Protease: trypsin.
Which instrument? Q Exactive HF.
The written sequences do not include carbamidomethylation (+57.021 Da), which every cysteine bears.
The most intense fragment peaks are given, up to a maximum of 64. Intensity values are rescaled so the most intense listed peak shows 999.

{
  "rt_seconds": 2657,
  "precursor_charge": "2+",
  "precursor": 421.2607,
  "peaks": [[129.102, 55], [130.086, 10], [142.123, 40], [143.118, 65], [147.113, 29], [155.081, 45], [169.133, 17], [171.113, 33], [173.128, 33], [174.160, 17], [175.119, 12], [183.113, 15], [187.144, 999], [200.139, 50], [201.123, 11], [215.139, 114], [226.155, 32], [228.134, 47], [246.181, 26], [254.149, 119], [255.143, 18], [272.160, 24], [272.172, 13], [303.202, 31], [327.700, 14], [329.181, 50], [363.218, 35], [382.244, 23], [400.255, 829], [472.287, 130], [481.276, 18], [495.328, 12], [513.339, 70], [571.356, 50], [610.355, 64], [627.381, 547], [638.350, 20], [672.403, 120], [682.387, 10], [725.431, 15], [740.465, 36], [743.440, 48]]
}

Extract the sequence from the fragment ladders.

With m/z 421.2607 and charge 2+, the precursor has a neutral mass of 840.507 Da.

Beginning at water plus a proton (19.018), read the y ions from the C-terminus:
y1 147.113: +128.095 = K
y2 246.181: +99.068 = V
y3 303.202: +57.021 = G
y4 400.255: +97.053 = P
y5 513.339: +113.084 = L/I
y6 627.381: +114.042 = N
y7 740.465: +113.084 = L/I
From the last y ion up to MH+: 101.05 = T

b fragments, read from the N-terminus, starting with one proton (1.007):
b2 215.139: +214.132 = a gap that may be L/I + T (this step gives no order)
b3 329.181: +114.042 = N

matched_peptide = TINIPGVK; calculated_mass = 840.507 Da. The ladders do not distinguish L from I.

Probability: 99%
Fragment annotation:
m/z 147.113: y1
m/z 246.181: y2
m/z 303.202: y3
m/z 400.255: y4
m/z 513.339: y5
m/z 627.381: y6
m/z 740.465: y7
m/z 215.139: b2
m/z 329.181: b3
m/z 129.102: y1-H2O
m/z 130.086: y1-NH3
m/z 382.244: y4-H2O
m/z 610.355: y6-NH3
m/z 187.144: a2
m/z 155.081: internal-PG
m/z 200.139: internal-IN-CO
m/z 228.134: internal-IN
m/z 254.149: internal-PGV
Probably mixed in: VATVSLPR, 2+, precursor 421.76. Ions: b2 171.113, y1 175.119, b3 272.160, y2 272.172, y4 472.287, y5 571.356, y6 672.403, y7 743.440